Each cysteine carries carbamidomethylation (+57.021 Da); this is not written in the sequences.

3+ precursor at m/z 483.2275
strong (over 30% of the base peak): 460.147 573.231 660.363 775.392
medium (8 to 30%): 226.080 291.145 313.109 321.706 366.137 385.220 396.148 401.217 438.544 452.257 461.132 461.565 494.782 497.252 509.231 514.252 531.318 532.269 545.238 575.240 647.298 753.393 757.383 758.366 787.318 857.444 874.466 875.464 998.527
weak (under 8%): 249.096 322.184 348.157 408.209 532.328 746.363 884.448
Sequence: [Gln->pyro-Glu]-QDSM[Oxidation]LVDELRDK
Reliability: good
Alternative assignments: nothing close
Molecular formula: C59H98N16O24S
Calculated mass: 1446.6661 Da
Error: -3.7 ppm
Share of listed intensity explained: 42%
Bonds covered: 5 of 11
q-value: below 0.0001
Neutral mass: 1446.661 Da
Annotated peaks: 531.318 [y4], 660.363 [y5 +E], 775.392 [y6 +D], 874.466 [y7 +V], 461.132 [b4], 401.217 [y3-NH3], 757.383 [y6-H2O], 758.366 [y6-NH3], 857.444 [y7-NH3], 348.157 [int(SM[Oxidation]L)], 385.220 [int(LRD)], 875.464 [y7 M+1]

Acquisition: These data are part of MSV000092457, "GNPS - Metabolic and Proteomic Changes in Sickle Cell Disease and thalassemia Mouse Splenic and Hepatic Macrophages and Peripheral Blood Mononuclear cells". The sample derives from Mus musculus. The sample: material: spleen macrophages; health: beta-thalassemia; genotype: Hbbth3/+ (heterozygous beta1/beta2 globin deletion). Proteolysis was carried out with trypsin. Acquisition was done on timsTOF Pro 2.